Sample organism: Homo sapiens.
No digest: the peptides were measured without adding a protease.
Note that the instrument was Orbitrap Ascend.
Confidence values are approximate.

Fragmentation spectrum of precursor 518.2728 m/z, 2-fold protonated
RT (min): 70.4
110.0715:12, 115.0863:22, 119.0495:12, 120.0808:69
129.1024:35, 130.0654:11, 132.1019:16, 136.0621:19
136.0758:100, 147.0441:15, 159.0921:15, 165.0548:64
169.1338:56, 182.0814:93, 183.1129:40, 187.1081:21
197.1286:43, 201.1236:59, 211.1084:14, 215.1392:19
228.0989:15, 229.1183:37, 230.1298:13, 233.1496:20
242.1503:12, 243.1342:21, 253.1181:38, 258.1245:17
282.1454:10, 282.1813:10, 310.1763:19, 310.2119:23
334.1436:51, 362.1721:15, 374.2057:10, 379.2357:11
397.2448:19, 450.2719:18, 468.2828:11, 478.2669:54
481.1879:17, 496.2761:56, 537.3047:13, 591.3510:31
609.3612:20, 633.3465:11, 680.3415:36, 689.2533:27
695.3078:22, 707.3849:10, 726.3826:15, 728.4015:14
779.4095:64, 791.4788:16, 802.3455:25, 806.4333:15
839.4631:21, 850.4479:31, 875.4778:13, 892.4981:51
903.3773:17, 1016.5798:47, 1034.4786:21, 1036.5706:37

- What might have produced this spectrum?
  1) EVAPVISSAY (0.99)

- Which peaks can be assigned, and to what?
  136.08 is imm(Y), 182.08 is y1, 201.12 is a2, 211.11 is b2-H2O, 229.12 is b2, 253.12 is y2, 282.15 is b3-H2O, 310.21 is int. PVI, 397.24 is int. PVIS, 468.28 is a5, 478.27 is b5-H2O, 496.28 is b5, 591.35 is b6-H2O, 609.36 is b6